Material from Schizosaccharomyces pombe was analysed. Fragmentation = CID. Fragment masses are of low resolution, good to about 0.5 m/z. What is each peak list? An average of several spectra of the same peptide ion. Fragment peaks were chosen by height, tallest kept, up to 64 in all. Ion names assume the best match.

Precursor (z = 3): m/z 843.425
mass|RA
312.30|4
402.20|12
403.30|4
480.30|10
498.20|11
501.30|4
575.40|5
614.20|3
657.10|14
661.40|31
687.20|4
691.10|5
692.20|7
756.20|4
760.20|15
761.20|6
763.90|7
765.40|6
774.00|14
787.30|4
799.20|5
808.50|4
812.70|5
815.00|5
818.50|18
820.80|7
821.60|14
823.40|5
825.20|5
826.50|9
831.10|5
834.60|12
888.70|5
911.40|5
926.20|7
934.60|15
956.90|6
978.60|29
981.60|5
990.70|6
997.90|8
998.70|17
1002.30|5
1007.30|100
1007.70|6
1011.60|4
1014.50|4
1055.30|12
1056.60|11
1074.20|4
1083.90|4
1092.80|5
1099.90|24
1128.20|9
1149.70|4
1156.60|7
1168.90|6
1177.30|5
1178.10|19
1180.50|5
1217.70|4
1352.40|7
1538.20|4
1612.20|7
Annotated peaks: 402.20 -> y4 | 403.30 -> y4 iso1 | 498.20 -> b5-H2O | 501.30 -> y5 | 575.40 -> y10++ | 657.10 -> y11++ | 661.40 -> y6 | 760.20 -> y7 | 761.20 -> y7 iso1 | 763.90 -> b14++ | 774.00 -> y13++ | 820.80 -> b15++ | 826.50 -> a9 | 934.60 -> b17++ | 978.60 -> y17++ | 998.70 -> y18-NH3++ | 1002.30 -> y9 | 1007.30 -> y18++ | 1014.50 -> b18++ | 1055.30 -> b19-H2O++ | 1056.60 -> y19++ | 1099.90 -> y20++ | 1128.20 -> b21++ | 1149.70 -> y10 | 1156.60 -> y21++
Leading candidate: DTISVGPLAQYAYFNQVC[+57.0215]VGAVR, 99%
Modified residues: carbamidomethylation on C18; Theoretical neutral mass: 2527.2529 Da; Protein: Uncharacterized N-acetyltransferase C663.13c (SPCC663.13c, O74519); Organism: Schizosaccharomyces pombe; Stretches of unproven order: D1-T2, P7-Q10, Y11-A12, G20-A21, V22-R23